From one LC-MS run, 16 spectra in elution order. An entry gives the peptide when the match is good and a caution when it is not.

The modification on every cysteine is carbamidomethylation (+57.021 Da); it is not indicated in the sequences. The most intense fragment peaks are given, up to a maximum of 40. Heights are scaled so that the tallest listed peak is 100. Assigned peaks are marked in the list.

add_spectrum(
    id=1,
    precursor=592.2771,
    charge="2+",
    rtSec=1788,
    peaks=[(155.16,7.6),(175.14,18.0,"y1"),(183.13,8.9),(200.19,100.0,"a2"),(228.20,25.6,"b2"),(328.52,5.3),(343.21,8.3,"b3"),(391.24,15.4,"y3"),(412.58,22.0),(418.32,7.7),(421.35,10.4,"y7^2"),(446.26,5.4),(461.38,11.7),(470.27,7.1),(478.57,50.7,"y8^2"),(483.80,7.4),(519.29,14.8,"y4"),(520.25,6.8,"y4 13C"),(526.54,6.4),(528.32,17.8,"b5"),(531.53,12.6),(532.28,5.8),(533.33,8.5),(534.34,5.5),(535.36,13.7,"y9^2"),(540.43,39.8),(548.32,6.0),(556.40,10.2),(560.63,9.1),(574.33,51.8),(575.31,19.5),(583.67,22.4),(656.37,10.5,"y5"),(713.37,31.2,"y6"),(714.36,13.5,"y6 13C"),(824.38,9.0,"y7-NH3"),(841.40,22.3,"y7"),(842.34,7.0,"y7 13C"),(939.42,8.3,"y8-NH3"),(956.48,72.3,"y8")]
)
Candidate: NIN[Deamidated]QGHQSER
Conf.: very strong, 98%
Mods: deamidation on N3
Elemental formula: C46H74N18O19
Error: +1.6 ppm
Bonds covered: 8 of 9

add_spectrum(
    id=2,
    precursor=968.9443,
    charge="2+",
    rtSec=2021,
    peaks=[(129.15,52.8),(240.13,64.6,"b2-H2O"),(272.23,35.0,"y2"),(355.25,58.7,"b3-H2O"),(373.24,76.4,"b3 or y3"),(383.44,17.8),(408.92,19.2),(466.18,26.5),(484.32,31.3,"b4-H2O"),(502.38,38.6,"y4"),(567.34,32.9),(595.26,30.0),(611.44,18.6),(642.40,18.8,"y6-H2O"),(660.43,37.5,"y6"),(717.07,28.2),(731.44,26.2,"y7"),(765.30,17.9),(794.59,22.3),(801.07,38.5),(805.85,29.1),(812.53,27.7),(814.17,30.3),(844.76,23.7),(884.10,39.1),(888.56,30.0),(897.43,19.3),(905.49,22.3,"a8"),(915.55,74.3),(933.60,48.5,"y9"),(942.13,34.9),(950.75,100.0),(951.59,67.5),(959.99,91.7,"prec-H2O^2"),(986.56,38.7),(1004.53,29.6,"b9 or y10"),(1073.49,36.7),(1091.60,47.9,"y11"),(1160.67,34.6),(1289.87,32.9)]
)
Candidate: EKDEQ[Deamidated]QSSATTATGETPR
Conf.: weak, 50%
Runners-up: EKDEQQ[Deamidated]SSATTATGETPR (very weak, 25%); EKDEQQSSATTATGETPR with an M+1 precursor (very weak, 10%); something unlisted (very weak, 15%)

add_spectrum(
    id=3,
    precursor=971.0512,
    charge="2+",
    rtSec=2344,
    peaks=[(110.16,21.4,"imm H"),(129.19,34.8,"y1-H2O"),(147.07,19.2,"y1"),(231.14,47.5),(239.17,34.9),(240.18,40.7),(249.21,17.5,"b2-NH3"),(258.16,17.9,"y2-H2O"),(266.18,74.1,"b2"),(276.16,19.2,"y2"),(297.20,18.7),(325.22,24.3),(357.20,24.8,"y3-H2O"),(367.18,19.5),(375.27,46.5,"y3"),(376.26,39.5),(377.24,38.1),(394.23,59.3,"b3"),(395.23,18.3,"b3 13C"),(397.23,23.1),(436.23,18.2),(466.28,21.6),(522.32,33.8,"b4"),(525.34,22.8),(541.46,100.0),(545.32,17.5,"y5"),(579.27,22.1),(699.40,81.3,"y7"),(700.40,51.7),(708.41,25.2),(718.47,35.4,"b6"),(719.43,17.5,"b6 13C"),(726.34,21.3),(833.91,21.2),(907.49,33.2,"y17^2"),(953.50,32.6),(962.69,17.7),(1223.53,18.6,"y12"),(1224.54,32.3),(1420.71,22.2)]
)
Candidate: KHQKPVPALNQ[Deamidated]PGGIVEK
Conf.: weak, 50%
Runners-up: KHQKPVPALN[Deamidated]QPGGIVEK (weak, 45%)

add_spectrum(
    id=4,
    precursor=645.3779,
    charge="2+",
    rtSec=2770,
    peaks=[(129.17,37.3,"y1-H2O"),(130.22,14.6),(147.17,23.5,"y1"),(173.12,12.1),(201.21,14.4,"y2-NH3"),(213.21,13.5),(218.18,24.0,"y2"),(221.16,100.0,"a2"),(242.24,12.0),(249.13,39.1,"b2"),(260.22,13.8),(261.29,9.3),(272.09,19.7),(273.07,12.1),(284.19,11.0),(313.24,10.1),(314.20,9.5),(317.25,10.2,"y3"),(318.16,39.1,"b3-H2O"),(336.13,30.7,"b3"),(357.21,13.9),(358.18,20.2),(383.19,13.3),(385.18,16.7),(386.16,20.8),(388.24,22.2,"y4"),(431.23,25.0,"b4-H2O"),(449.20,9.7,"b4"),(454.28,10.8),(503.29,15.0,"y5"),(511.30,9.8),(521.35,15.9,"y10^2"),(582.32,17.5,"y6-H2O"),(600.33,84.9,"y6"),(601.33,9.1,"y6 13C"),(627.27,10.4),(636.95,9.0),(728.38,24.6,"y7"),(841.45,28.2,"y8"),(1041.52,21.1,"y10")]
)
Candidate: TFSIIKPN[Deamidated]AVAK
Conf.: very strong, 98%
Mods: deamidation on N8
Elemental formula: C60H100N14O17
Error: +1.7 ppm
Bonds covered: 10 of 11

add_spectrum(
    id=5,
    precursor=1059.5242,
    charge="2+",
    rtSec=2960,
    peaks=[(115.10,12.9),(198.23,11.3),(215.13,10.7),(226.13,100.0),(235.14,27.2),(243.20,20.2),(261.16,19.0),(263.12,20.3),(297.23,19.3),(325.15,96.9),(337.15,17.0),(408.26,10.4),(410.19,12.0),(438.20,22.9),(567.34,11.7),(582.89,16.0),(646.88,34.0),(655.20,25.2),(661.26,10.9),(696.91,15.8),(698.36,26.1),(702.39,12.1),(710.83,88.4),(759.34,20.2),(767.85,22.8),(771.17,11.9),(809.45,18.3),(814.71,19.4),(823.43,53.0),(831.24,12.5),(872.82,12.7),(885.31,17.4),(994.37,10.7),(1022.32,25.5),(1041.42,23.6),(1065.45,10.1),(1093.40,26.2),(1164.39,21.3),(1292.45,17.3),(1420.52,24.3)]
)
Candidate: no peptide assigned

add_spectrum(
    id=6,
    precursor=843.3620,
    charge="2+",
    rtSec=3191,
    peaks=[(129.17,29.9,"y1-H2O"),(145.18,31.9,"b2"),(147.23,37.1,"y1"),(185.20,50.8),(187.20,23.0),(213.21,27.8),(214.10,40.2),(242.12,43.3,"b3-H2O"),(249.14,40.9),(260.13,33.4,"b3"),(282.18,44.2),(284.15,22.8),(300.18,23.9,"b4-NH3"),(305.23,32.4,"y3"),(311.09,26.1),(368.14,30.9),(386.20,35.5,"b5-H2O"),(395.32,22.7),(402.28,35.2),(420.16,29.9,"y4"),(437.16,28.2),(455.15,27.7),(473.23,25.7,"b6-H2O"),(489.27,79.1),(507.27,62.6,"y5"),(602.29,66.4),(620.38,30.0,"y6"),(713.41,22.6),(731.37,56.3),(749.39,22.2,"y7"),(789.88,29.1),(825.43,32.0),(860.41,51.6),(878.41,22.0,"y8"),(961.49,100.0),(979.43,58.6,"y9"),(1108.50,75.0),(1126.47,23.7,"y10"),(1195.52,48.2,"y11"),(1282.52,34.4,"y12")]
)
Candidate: GSDGSSS[Dehydrated]FTEELSDGTK
Conf.: very weak, 30%
Runners-up: GSDGSSSFT[Dehydrated]EELSDGTK (very weak, 25%); GSDGS[Dehydrated]SSFTEELSDGTK (very weak, 10%); GSDGSS[Dehydrated]SFTEELSDGTK (very weak, 5%); something unlisted (very weak, 30%)

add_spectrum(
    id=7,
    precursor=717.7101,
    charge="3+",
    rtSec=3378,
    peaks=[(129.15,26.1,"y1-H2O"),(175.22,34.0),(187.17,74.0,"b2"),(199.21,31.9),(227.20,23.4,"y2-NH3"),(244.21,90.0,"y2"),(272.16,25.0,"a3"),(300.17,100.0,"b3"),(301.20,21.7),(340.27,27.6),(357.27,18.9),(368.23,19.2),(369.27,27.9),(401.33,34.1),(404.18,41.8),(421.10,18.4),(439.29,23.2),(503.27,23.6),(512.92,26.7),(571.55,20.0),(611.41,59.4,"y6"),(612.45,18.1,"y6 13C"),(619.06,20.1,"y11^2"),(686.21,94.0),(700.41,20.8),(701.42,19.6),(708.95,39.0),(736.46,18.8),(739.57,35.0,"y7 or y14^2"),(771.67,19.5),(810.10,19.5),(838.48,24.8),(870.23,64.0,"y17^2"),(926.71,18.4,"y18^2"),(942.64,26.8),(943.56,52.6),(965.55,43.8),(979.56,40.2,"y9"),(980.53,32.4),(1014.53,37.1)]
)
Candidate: GEILGGM[Oxidation]AAVEQPE[Methyl]KPAAQPK
Conf.: very weak, 15%
Runners-up: GEILGGM[Oxidation]AAVE[Methyl]QPEKPAAQPK (very weak, 15%); something unlisted (moderate, 70%)

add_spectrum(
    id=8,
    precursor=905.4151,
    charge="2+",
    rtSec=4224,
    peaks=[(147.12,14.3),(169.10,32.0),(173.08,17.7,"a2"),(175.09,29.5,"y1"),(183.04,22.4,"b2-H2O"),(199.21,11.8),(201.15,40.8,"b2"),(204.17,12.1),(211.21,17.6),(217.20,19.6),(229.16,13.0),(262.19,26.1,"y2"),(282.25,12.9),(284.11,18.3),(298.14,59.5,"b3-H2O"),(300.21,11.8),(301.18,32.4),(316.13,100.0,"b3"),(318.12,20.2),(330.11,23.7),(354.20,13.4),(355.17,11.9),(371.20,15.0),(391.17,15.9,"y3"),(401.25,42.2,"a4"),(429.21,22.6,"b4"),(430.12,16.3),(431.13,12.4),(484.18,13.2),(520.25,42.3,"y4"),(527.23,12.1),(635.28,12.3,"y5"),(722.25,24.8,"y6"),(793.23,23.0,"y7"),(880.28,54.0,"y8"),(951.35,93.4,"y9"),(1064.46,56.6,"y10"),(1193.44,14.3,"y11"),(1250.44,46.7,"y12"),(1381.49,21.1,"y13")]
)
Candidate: VTDIMGEIASASDEQ[Deamidated]SR
Conf.: very strong, 98%
Mods: deamidation on Q15
Elemental formula: C72H120N20O32S
Error: +3.2 ppm
Bonds covered: 15 of 16

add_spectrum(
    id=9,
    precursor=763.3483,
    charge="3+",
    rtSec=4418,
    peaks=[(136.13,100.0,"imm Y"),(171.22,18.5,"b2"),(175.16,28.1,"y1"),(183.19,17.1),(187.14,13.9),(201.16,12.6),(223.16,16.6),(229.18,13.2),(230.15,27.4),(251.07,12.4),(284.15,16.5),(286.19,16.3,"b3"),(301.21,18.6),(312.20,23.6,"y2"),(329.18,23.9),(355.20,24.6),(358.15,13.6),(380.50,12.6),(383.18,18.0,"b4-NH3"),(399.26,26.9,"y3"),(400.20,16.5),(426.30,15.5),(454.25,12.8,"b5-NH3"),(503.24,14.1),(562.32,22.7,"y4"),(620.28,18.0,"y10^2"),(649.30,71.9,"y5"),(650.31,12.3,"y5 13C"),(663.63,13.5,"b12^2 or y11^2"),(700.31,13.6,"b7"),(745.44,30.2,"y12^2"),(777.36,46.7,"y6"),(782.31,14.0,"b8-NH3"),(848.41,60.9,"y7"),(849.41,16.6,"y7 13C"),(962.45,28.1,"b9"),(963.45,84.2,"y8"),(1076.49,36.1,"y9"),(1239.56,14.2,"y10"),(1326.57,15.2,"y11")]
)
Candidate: LGDNANDVYSYLN[Deamidated]AQSYSHR
Conf.: strong, 90%
Runners-up: LGDNANDVYSYLNAQ[Deamidated]SYSHR (very weak, 5%)
Mods: deamidation on N13
Elemental formula: C98H142N28O36
Error: +3.9 ppm
Bonds covered: 15 of 19

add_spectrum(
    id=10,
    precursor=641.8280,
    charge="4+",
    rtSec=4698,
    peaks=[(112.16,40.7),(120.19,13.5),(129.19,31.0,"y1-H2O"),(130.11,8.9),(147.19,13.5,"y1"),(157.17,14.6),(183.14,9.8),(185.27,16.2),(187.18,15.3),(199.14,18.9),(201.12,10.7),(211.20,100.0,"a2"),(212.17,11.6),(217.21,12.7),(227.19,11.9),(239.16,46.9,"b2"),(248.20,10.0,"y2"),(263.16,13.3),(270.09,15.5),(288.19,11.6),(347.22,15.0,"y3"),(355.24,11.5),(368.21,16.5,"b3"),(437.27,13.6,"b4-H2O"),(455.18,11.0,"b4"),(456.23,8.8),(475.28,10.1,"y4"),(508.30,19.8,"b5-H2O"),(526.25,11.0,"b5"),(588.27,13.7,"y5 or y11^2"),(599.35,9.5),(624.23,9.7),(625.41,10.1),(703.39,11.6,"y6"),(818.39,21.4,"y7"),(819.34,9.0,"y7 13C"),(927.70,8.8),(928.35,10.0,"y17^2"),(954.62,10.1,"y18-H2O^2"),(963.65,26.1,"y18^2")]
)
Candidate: [Delta:H(2)C(2)]-VLESAIANAEHNDGADIDDLKVTK
Conf.: strong, 90%
Mods: an acetaldehyde adduct on the N-terminus
Error: +2.5 ppm
Bonds covered: 12 of 23

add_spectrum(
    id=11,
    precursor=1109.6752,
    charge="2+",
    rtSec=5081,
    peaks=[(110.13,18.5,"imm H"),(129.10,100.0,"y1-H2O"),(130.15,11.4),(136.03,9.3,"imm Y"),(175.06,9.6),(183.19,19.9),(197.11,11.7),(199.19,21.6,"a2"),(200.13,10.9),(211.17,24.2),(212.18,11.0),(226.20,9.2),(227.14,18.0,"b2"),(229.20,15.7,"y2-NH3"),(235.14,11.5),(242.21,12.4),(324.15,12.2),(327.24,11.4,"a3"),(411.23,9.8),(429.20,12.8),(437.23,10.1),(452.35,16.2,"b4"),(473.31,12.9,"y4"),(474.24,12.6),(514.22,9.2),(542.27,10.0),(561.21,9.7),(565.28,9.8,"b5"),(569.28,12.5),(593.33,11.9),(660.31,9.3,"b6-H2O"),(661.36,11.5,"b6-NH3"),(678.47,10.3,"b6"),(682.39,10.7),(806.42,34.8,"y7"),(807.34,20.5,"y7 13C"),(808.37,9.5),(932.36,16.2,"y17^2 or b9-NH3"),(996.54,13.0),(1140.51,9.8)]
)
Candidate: LIKPLLGTLEYGLPHVNLVK with an M+1 precursor
Conf.: strong, 90%
Mods: none
Elemental formula: C106H177N25O26
Bonds covered: 6 of 19

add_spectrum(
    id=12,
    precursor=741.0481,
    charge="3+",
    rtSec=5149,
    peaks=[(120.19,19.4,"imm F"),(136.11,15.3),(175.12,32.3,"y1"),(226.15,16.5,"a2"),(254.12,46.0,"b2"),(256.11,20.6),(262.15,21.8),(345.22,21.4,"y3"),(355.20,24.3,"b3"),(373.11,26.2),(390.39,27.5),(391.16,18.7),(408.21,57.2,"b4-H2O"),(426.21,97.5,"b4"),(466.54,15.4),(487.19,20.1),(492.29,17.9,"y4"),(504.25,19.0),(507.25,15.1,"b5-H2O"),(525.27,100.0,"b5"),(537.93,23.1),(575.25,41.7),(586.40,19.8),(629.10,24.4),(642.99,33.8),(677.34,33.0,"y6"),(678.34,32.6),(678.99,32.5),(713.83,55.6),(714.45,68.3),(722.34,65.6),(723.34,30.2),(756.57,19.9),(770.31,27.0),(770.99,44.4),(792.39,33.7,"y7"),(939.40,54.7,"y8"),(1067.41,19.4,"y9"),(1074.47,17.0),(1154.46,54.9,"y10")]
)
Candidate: [Delta:H(2)C(2)]-VQTAVPGTSTVSQFDNAFGIR
Conf.: strong, 90%
Mods: an acetaldehyde adduct on the N-terminus
Error: +2.2 ppm
Bonds covered: 12 of 20

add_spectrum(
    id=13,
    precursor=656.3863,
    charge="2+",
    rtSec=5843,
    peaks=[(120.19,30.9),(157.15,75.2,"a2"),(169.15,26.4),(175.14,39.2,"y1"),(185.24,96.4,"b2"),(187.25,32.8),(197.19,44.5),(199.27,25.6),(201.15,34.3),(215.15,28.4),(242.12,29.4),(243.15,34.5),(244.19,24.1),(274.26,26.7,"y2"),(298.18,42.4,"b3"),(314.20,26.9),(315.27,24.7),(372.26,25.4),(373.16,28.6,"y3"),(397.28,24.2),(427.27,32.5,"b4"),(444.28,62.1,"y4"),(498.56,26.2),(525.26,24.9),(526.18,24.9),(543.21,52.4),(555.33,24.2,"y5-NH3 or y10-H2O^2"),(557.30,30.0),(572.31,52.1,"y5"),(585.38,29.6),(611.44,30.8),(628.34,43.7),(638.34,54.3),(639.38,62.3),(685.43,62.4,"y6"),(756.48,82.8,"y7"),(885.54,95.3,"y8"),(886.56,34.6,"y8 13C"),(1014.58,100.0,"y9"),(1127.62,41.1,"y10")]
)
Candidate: ALLQ[Deamidated]EALQAVVR
Conf.: very strong, 99%
Mods: deamidation on Q4
Elemental formula: C58H102N16O18
Error: +1.7 ppm
Bonds covered: 10 of 11

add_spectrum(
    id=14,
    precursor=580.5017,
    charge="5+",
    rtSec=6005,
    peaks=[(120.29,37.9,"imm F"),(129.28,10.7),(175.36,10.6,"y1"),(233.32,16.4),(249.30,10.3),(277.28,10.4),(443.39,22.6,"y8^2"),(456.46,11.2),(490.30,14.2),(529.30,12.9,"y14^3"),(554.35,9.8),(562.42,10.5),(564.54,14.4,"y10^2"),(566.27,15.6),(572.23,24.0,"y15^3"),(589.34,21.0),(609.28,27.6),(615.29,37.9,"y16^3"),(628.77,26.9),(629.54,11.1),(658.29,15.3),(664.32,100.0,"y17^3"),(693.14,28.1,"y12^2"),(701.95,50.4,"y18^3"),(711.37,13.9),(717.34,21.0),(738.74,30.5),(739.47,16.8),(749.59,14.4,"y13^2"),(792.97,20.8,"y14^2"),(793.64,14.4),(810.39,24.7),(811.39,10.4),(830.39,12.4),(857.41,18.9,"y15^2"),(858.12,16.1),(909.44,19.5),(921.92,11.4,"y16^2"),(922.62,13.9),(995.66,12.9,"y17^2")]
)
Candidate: MTESFAQLFEESLKEIETRPGSIVR with an M+1 precursor
Conf.: very strong, 99%
Mods: none
Elemental formula: C127H205N33O42S
Bonds covered: 10 of 24

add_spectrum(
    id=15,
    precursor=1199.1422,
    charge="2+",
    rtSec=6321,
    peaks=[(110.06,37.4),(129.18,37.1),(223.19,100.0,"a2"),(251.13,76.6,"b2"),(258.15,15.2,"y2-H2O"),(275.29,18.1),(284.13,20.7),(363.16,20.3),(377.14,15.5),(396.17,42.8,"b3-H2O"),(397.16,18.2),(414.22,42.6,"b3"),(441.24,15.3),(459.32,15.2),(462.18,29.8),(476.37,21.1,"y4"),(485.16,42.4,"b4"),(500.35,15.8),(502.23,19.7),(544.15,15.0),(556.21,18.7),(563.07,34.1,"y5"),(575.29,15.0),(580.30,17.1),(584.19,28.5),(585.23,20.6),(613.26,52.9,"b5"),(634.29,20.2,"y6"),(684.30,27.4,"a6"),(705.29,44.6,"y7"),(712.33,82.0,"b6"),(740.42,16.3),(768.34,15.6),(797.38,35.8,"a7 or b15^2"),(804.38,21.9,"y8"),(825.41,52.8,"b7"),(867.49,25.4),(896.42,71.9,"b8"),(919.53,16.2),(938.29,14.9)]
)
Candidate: HIYAQVIAPN[Deamidated]GSEVLVAASTVEK
Conf.: moderate, 80%
Runners-up: HIYAQVIAPNGSEVLVAASTVEK with an M+1 precursor (very weak, 10%)

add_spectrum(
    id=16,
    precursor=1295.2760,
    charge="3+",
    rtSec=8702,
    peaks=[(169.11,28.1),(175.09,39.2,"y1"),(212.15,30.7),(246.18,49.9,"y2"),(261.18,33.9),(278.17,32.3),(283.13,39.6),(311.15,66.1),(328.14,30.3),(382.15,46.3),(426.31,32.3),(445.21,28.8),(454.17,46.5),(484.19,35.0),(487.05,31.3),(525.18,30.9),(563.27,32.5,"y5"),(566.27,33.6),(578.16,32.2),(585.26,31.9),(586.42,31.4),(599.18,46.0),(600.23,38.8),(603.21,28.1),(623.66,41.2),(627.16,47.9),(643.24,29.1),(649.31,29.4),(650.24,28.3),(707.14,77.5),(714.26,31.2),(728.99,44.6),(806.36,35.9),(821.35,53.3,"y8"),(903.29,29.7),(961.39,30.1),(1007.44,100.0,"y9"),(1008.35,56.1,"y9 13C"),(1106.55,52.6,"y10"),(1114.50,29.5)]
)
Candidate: LMPNVAAFNSDNPANPYMEGEVNLGMVWNGSAFVAR with an M+1 precursor
Conf.: weak, 55%
Runners-up: something unlisted (weak, 45%)

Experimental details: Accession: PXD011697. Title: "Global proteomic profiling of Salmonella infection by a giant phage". Sample organism: Salmonella phage SPN3US. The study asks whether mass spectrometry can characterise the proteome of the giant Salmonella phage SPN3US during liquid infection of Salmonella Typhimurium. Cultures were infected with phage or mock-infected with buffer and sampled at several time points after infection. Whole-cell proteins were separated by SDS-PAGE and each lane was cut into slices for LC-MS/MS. Digestion: trypsin. Acquired on Orbitrap Fusion Lumos. The fragment scans are low resolution (about ±0.5 m/z).